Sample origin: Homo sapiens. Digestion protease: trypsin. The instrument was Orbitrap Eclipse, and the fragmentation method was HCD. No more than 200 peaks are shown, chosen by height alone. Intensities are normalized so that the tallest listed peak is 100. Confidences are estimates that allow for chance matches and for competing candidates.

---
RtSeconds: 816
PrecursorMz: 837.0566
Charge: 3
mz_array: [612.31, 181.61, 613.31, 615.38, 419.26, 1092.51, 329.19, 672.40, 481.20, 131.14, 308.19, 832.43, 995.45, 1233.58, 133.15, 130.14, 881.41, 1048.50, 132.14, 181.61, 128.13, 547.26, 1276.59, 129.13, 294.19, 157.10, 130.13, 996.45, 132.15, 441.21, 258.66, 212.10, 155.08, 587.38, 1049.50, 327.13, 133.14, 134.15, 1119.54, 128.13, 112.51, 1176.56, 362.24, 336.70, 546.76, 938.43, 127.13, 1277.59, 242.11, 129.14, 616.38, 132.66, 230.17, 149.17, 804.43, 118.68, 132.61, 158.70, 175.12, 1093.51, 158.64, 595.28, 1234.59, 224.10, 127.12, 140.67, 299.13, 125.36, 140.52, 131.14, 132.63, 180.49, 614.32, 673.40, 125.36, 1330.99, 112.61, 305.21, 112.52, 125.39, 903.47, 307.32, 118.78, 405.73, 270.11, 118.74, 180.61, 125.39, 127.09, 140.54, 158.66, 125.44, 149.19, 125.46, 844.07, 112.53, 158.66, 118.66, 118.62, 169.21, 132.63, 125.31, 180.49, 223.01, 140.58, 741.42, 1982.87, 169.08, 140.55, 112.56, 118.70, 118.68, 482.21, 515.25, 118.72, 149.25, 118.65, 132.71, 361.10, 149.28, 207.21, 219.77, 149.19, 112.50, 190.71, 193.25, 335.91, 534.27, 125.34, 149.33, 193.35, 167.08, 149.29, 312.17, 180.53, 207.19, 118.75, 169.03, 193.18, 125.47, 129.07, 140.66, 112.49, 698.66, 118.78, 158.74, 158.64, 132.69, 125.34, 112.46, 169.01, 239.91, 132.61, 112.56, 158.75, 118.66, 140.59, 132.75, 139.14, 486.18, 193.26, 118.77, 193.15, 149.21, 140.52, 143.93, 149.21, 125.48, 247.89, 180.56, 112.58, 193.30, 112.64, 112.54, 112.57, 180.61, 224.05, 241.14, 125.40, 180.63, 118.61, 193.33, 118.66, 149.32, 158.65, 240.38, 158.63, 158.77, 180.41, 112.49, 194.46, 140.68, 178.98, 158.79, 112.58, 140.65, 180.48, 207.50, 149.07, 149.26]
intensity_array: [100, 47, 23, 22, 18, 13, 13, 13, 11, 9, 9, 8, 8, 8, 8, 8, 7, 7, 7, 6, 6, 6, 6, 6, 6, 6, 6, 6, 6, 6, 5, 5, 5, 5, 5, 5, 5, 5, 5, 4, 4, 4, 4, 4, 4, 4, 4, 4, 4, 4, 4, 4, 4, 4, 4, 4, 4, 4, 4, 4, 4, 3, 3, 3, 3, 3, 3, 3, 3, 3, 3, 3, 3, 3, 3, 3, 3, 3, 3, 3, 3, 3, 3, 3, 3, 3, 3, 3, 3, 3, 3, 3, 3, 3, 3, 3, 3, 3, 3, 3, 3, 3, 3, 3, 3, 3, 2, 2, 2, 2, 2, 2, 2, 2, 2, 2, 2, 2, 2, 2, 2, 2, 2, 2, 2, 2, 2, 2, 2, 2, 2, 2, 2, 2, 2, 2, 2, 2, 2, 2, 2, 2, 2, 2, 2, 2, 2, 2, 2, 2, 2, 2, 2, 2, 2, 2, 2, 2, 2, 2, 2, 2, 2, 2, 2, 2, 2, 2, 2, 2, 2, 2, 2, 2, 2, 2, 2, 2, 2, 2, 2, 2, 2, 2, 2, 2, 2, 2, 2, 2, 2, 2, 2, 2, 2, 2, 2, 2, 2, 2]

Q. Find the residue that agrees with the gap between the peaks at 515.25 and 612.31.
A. The spacing of 97.06 matches proline (P), whose residue mass is 97.05.

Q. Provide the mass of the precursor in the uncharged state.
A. 2508.148 Da, found by subtracting 1.00728 from the m/z and multiplying the difference by 3.

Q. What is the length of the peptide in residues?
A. 25 residues long.

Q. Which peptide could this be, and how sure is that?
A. [TMTpro]-GGPVGC[Carbamidomethyl]SEAGGPSPGGPGDPGEGPR (prob. 90%)

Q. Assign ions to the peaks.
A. {"127.09": "int. GP-28", "127.12": "reporter ion", "127.13": "reporter ion", "128.13": "reporter ion", "128.13": "reporter ion", "129.07": "int. AG", "129.13": "reporter ion", "129.14": "reporter ion", "130.13": "reporter ion", "130.14": "reporter ion", "131.14": "reporter ion", "131.14": "reporter ion", "132.14": "reporter ion", "132.15": "reporter ion", "133.14": "reporter ion", "133.15": "reporter ion", "134.15": "reporter ion", "155.08": "int. GP", "157.10": "int. VG", "175.12": "y1", "212.10": "int. GGP", "224.10": "int. GPS-18", "242.11": "int. GPS", "270.11": "int. PGD", "299.13": "int. GGPS", "305.21": "whole tag", "312.17": "y3-17", "327.13": "int. GPGD", "329.19": "y3", "362.24": "b1", "419.26": "b2", "441.21": "y9^2", "481.20": "int. PGGPGD", "482.21": "int. PGGPGD M+1", "515.25": "y5", "546.76": "y12^2", "587.38": "a4", "595.28": "y6-17", "612.31": "y6", "613.31": "y6 M+1", "614.32": "y6 M+2", "615.38": "b4", "616.38": "b4 M+1", "672.40": "b5", "673.40": "b5 M+1", "804.43": "a6", "832.43": "b6", "881.41": "y9", "938.43": "y10", "995.45": "y11", "996.45": "y11 M+1", "1048.50": "b8", "1049.50": "b8 M+1", "1092.51": "y12", "1093.51": "y12 M+1", "1119.54": "b9", "1176.56": "b10", "1233.58": "b11", "1234.59": "b11 M+1", "1276.59": "y14", "1277.59": "y14 M+1"}

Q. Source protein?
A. Aspartate beta-hydroxylase domain-containing protein 1 (ASPHD1, Q5U4P2), residues 117 to 141.

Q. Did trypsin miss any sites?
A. It has none.

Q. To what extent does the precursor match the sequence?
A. Error in ppm: -5.7 (calculated m/z 837.0614).